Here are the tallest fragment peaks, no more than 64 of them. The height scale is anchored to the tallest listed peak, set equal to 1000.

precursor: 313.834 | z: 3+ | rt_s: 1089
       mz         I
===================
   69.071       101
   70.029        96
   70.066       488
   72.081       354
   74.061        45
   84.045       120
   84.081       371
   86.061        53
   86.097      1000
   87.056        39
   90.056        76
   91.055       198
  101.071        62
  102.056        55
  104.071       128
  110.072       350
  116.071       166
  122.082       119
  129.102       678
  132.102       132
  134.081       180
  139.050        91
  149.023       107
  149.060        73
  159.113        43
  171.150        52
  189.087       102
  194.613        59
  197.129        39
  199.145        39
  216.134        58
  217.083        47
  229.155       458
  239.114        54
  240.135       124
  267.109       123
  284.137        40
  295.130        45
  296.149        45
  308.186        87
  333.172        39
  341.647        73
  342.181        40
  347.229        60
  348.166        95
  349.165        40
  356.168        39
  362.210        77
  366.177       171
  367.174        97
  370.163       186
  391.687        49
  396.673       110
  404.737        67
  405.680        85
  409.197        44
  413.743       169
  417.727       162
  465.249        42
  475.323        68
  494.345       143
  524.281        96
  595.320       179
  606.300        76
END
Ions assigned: {"70.066": "imm P", "74.061": "imm T", "84.045": "imm E-H2O", "84.081": "imm K-NH3", "86.097": "imm L/I", "102.056": "imm E", "110.072": "imm H", "132.102": "y1", "189.087": "a2", "217.083": "b2", "229.155": "y2", "356.168": "b7²⁺", "362.210": "y7²⁺", "367.174": "int AGTH", "417.727": "y8-H2O²⁺", "524.281": "y5", "595.320": "y6"}
Sequences that fit:
1) SEKAGTHPL | 99%
Modifications: none | Observed mass: 938.480 Da
Probably mixed in: HEVVKSKL (3+, m/z 313.86): b2 267.109, y3 347.229, b3 366.177, b4 465.249, y4 475.323

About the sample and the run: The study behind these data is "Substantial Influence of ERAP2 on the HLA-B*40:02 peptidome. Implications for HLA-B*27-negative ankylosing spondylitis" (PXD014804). Sample species: Homo sapiens. The sample: strain: HMy2.C1R transfected with HLA-B*40:02; material: B lymphoblastoid cells; extract: HLA class I-bound peptides (W6/32 immunoaffinity, acid elution). The spectra come from peptides that were not subjected to protease digestion. These are HCD spectra acquired on Q Exactive.